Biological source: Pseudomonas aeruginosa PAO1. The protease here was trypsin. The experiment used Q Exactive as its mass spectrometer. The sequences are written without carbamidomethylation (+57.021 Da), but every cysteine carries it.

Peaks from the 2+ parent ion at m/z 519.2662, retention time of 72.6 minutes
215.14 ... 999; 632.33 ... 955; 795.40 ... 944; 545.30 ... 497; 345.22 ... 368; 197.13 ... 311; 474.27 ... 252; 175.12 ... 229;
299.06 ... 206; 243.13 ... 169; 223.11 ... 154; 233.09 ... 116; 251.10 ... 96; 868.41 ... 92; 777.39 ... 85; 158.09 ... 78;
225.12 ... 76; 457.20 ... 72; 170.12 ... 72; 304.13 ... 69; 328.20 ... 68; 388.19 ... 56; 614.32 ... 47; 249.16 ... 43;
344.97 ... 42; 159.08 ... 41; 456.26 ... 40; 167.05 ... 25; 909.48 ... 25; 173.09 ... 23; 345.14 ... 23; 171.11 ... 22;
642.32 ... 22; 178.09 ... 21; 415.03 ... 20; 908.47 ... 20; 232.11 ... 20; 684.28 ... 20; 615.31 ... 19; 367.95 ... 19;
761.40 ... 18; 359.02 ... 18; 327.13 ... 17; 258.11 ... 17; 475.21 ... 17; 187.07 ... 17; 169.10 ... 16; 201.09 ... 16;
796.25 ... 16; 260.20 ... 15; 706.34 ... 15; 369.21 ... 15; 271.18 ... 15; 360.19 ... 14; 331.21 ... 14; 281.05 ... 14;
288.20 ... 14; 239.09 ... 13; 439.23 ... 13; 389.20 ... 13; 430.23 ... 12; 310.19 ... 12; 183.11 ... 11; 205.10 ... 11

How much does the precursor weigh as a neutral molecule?
By the relation M = (m/z − 1.00728) × 2, M is 1036.518 Da.

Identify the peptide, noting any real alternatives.
EIYSAEGLR (confidence 99%)

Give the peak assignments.
y1+ 175.12, y2+ 288.20, y3+ 345.22, y4+ 474.27, y5+ 545.30, y6+ 632.33, y7+ 795.40, b2+ 243.13, y1-NH3+ 158.09, y2-NH3+ 271.18, y3-NH3+ 328.20, y4-H2O+ 456.26, y6-H2O+ 614.32, y6-NH3+ 615.31, y7-H2O+ 777.39, y7-H2O++ 389.20, b2-H2O+ 225.12, b3-H2O+ 388.19, a2+ 215.14, SA internal 159.08, GL internal 171.11, AE-CO internal 173.09, EG internal 187.07, AE internal 201.09, YS-CO internal 223.11, YS-H2O internal 233.09, YS internal 251.10, AEG internal 258.11, SAEG internal 345.14